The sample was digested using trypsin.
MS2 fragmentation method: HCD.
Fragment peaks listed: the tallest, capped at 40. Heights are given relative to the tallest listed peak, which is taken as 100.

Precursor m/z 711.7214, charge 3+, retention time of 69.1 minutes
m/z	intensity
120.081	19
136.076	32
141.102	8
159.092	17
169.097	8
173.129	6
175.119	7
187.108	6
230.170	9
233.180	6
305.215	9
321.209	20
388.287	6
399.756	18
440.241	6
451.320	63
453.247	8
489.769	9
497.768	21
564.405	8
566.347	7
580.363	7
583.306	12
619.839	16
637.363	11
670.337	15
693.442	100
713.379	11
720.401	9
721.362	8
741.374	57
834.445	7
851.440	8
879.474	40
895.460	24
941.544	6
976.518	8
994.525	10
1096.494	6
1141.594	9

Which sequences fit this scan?
(tmtpro)-GFQSGNVFLPTDDK(tmtpro) 0.99

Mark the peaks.
y1+ (451.320) | y2+ (566.347) | y5+ (879.474) | y5++ (440.241) | b3+ (637.363) | b6+ (895.460) | b7+ (994.525) | b8+ (1141.594) | b7-H2O+ (976.518) | immonium F (120.081) | whole tag (305.215)